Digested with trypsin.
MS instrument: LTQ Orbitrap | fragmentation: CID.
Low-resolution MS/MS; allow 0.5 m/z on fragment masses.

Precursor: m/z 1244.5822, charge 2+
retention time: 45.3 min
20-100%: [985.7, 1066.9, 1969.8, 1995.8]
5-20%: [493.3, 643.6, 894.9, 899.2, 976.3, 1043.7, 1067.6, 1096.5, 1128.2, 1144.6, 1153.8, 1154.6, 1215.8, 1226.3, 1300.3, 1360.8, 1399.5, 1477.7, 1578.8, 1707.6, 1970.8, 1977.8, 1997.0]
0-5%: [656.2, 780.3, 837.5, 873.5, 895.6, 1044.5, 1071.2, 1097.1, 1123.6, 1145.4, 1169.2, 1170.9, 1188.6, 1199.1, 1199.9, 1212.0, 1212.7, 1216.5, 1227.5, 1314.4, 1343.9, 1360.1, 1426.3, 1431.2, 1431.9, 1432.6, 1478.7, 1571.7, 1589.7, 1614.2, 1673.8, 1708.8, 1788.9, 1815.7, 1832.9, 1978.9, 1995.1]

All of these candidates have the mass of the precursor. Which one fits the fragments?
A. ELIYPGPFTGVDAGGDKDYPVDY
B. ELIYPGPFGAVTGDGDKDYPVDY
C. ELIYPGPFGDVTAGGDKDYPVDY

The answer is C. Match counts for b and y ions: 19 for A, 16 for B and 21 for C.

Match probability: 99%
Peak assignments: 985.7 (y19²⁺), 1066.9 (y20²⁺), 1969.8 (y19), 1995.8 (b19), 1977.8 (b19-H2O), 976.3 (y19-H2O²⁺), 1997.0 (b19+i), 1153.8 (b22²⁺), 1128.2 (y10), 1300.3 (y12), 1970.8 (y19+i), 493.3 (y4), 656.2 (y5), 1123.6 (y21²⁺), 1188.6 (b11), 1832.9 (b18), 1589.7 (b16), 1071.2 (y9)